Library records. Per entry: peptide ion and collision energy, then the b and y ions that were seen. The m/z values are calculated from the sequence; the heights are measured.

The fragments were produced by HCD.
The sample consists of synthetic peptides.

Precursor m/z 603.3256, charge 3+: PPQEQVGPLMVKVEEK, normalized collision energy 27
147.113 37 y1
276.155 42 y2
431.739 19 y7^2+
504.266 19 y4
536.807 37 y9^2+
565.318 40 y10^2+
580.273 15 b5
632.361 35 y5
679.341 34 b6
702.389 21 b13^2+
731.430 40 y6
736.362 100 b7
743.403 13 y13^2+
766.911 38 b14^2+
831.432 36 b15^2+
855.958 38 y15^2+
862.470 68 y7
946.499 51 b9
1077.540 19 b10
1176.608 17 b11

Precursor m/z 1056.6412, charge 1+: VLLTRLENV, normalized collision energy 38
118.086 3 y1
213.160 69 b2
232.129 6 y2
326.244 19 b3
427.292 10 b4
583.393 28 b5
630.357 6 y5
696.477 3 b6
731.405 5 y6
825.519 25 b7
844.489 3 y7
939.562 11 b8
957.573 100 y8

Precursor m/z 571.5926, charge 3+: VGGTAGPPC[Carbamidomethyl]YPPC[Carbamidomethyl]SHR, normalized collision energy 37
157.097 14 b2
175.119 22 y1
214.119 6 b3
312.178 7 y2
328.650 7 y5^2+
377.177 25 y6^2+
399.210 5 y3
443.225 8 b6
540.278 5 b7
559.241 5 y4
587.250 7 y9^2+
635.776 38 y10^2+
656.293 44 y5
753.346 100 y6
797.361 5 b9
916.409 19 y7
1076.440 10 y8
1173.493 27 y9
1270.546 5 y10

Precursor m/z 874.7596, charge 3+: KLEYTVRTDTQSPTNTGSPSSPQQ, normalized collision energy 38
147.076 58 y1
242.186 6 b2
275.135 18 y2
371.229 7 b3
372.188 100 y3
459.220 10 y4
553.796 4 b9^2+
643.305 16 y6
668.349 6 b11^2+
711.865 7 b12^2+
760.391 7 b13^2+
1106.584 17 b9

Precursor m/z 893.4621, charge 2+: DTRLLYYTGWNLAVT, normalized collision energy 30
120.066 9 y1
219.134 39 y2
290.171 4 y3
373.183 10 b3
486.267 10 b4
513.766 4 b8^2+
542.277 7 b9^2+
599.351 56 b5
635.317 16 b10^2+
692.338 47 b11^2+
748.880 100 b12^2+
762.414 71 b6
784.399 12 b13^2+
925.478 49 b7
1026.526 37 b8
1083.547 57 b9
1269.626 32 b10
1383.669 54 b11
1496.753 12 b12
1567.790 28 b13

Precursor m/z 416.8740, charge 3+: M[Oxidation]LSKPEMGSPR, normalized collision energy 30
136.589 1 y2^2+
175.119 23 y1
261.127 6 b2
272.172 15 y2
348.159 2 b3
359.204 10 y3
387.184 35 y7^2+
416.225 100 y4
451.232 6 y8^2+
494.748 8 y9^2+
547.266 66 y5
676.308 9 y6
773.361 82 y7
833.390 3 b7

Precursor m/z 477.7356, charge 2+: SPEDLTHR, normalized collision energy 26
175.119 23 y1
185.092 20 b2
263.658 1 y4^2+
312.178 9 y2
314.135 9 b3
385.693 11 y6^2+
390.680 1 b7^2+
413.226 21 y3
429.162 12 b4
434.220 100 y7^2+
526.310 19 y4
542.246 4 b5
641.337 35 y5
643.293 1 b6
770.379 40 y6
780.352 6 b7
867.432 3 y7

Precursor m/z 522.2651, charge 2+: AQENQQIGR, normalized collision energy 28
175.119 17 y1
200.103 57 b2
232.140 29 y2
329.146 15 b3
345.224 19 y3
422.717 5 y7^2+
473.283 7 y4
601.342 9 y5
715.385 34 y6
812.390 7 b7
844.427 100 y7

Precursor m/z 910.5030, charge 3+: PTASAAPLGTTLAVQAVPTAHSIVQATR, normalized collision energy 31
175.119 4 y1
199.108 13 b2
270.145 11 b3
276.167 2 y2
347.204 3 y3
357.177 14 b4
428.214 17 b5
456.257 5 y8^2+
475.262 5 y4
491.775 2 y9^2+
499.251 33 b6
542.299 2 y10^2+
574.331 5 y5
590.825 29 y11^2+
596.304 4 b7
640.359 7 y12^2+
675.878 2 y13^2+
687.415 4 y6
709.388 5 b8
739.907 3 y14^2+
766.409 3 b9
774.447 9 y7
789.442 3 y15^2+
824.960 2 y16^2+
867.457 2 b10
881.502 10 y17^2+
911.506 18 y8
932.026 3 y18^2+
968.505 4 b11
982.543 7 y9
982.550 7 y19^2+
1011.061 5 y20^2+
1067.603 3 y21^2+
1081.589 3 b12
1083.591 4 y10
1116.129 40 y22^2+
1151.647 9 y23^2+
1152.626 14 b13
1180.643 100 y11
1187.166 2 y24^2+
1230.682 2 y25^2+
1251.694 3 b14
1266.201 2 y26^2+
1279.712 14 y12
1350.749 15 y13
1450.790 2 b16
1478.807 17 y14
1577.876 7 y15
1648.913 5 y16
1761.997 2 y17

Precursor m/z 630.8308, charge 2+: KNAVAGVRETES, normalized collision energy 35
243.145 13 b2
314.182 14 b3
413.251 14 b4
484.288 8 b5
578.309 14 b11^2+
777.374 46 y7
848.411 100 y8
947.479 51 y9
1018.516 74 y10
1132.559 92 y11

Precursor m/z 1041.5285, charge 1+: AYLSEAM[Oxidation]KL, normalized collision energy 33
235.108 100 b2
260.197 82 y2
348.192 56 b3
407.232 47 y3
435.224 23 b4
478.269 42 y4
564.266 30 b5
607.312 32 y5
635.304 47 b6
694.344 27 y6
807.428 17 y7

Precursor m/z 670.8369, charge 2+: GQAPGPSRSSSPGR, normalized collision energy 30
175.119 31 y1
186.087 100 b2
257.124 62 b3
329.193 21 y3
503.257 17 y5
542.778 94 y11^2+
1012.481 53 b11
1166.555 30 b13

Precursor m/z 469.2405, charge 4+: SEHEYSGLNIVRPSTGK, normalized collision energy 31
147.113 15 y1
204.134 8 y2
305.182 3 y3
323.188 6 y6^2+
354.141 11 b3
367.143 3 b6^2+
372.722 48 y7^2+
395.654 4 b7^2+
429.264 43 y8^2+
483.183 19 b4
486.285 100 y9^2+
489.267 9 y5
542.827 10 y10^2+
553.293 4 y15^3+
571.338 25 y11^2+
614.854 12 y12^2+
645.368 9 y6
646.247 11 b5
733.279 3 b6
744.436 24 y7
790.300 35 b7
857.520 4 y8
903.384 6 b8
1017.427 4 b9

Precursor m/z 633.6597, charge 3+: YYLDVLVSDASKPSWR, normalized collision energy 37
175.119 14 y1
327.134 36 b2
337.193 2 y5^2+
361.198 4 y2
380.709 1 y6^2+
416.227 5 y7^2+
440.218 1 b3
448.230 4 y3
473.741 6 y8^2+
517.257 23 y9^2+
545.283 77 y4
555.245 4 b4
566.791 19 y10^2+
623.333 14 y11^2+
654.313 1 b5
672.867 3 y12^2+
673.378 16 y5
730.381 4 y13^2+
760.410 28 y6
786.923 3 y14^2+
831.447 58 y7
946.474 25 y8
1033.506 100 y9
1132.575 48 y10
1245.659 15 y11
1344.727 1 y12
1459.754 2 y13